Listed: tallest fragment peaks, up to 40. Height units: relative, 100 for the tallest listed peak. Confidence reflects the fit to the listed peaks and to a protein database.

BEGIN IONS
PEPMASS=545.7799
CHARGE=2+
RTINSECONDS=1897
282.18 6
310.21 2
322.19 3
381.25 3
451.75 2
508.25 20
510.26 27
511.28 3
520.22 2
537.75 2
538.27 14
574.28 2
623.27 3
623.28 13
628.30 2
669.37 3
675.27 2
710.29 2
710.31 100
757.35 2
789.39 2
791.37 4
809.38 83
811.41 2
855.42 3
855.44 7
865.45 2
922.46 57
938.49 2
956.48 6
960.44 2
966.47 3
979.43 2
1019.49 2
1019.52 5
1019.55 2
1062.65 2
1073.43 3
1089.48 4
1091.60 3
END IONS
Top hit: APLVSDGQ[+0.9840]FR [98%]
PTMs: deamidation on Q8 | Formula: C48H75N13O16 | Precursor error: -0.2 ppm | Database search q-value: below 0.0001 | Residues the ladder does not order: G7-Q8, F9-R10
Marked peaks:
322.19	y2
508.25	y4
623.28	y5
710.31	y6
809.38	y7
922.46	y8
1019.52	y9
510.26	y9^2+
282.18	b3
381.25	b4
791.37	y7-H2O

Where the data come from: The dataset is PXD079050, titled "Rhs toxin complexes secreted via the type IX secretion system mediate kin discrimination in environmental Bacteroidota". Species of origin: Chryseobacterium nematophagum. Sample conditions: material: culture supernatant (secreted proteins); genotype: wild type; time: overnight culture; extract: TCA precipitation. The peptides come from proteins digested with trypsin. The peptides were measured on timsTOF HT.